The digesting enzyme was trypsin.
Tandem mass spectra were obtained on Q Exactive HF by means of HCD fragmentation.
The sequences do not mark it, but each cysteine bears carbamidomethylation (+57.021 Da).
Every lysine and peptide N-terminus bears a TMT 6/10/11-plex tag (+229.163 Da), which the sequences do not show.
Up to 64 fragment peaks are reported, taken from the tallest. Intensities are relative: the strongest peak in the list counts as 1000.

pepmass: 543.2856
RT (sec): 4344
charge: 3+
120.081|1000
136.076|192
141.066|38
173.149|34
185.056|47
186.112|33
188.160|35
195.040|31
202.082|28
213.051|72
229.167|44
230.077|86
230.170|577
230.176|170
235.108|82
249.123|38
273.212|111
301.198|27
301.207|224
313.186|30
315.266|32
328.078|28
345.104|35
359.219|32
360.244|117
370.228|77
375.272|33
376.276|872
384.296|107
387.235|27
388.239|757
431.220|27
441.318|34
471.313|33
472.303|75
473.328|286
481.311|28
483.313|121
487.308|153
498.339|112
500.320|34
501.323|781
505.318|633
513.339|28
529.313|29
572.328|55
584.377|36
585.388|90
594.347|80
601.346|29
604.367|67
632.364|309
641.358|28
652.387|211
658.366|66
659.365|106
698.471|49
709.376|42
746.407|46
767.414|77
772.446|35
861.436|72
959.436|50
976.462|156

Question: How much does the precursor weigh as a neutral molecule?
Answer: 1626.835 Da; that is (m/z − 1.00728) times 3.

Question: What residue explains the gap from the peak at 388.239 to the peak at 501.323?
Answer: Between the peaks lies a gap of 113.084, matching leucine or isoleucine (L/I), for which the residue mass is 113.084.

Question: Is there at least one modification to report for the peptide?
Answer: No.

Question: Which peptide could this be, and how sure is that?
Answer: ASLMNDDFEK
Probability correct: 99%
Close rivals: none close

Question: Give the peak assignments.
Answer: 120.08: imm F | 202.08: int ND-CO | 230.08: int ND | 230.17: intact tag | 273.21: a1 | 301.21: b1 | 345.10: int NDD | 360.24: a2 | 370.23: b2-H2O | 376.28: y1 | 388.24: b2 | 473.33: a3 | 483.31: b3-H2O | 487.31: y2-H2O | 501.32: b3 | 505.32: y2 | 604.37: a4 | 632.36: b4 | 652.39: y3 | 746.41: b5 | 767.41: y4 | 861.44: b6 | 959.44: b7-NH3 | 976.46: b7

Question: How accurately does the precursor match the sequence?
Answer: The mass error is +1.3 ppm, as the calculated m/z is 543.2849.

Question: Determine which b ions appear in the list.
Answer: b1, b2, b3, b4, b5, b6 and b7.